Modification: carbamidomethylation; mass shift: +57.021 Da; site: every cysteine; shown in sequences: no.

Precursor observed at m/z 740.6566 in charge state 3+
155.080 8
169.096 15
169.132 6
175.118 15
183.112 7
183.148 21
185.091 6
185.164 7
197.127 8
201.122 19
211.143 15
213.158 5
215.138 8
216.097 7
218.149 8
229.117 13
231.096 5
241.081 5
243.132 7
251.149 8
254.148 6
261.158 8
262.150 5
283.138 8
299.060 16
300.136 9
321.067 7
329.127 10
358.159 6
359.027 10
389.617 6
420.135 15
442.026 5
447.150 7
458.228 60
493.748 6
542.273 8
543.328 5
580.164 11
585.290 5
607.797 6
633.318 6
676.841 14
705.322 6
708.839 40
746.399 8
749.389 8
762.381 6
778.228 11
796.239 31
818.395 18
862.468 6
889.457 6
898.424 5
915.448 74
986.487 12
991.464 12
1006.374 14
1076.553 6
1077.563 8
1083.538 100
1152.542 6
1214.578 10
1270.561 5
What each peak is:
y10: 1083.538
y8: 915.448
y8++: 458.228
b6: 796.239
int PI-CO: 183.148
int TV: 201.122
y7: 818.395
int PI: 211.143
b3: 420.135
y1: 175.118
int PA: 169.096
b8: 1006.374
y9: 986.487
b4: 580.164
b6-H2O: 778.228
y11: 1214.578
int MPA: 300.136
int PGQ: 283.138
int PG: 155.080
y10++: 542.273
b2: 321.067
int TV-H2O: 183.112
y9++: 493.748
y11++: 607.797
y5: 633.318
y8-NH3: 898.424
int ET: 231.096
Interpretation: CCVCSEPIMPAPGQEETVR
Match confidence: firm, 99%
Modified residues: only the fixed ones; Matched intensity: 63%; Cleavages seen: 11 of 18; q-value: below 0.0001; Protein: LIM domain containing preferred translocation partner in lipoma (LPP, A0A671UR65); Species: Sparus aurata

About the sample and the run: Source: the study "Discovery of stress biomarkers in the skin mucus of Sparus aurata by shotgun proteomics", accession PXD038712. The biological material was derived from Sparus aurata. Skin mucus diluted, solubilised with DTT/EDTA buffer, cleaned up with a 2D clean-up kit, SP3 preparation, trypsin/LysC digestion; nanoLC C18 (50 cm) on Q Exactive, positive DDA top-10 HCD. Sample details: material: skin mucus; treatment: hypoxia. The digesting enzyme was trypsin. Instrument = Q Exactive.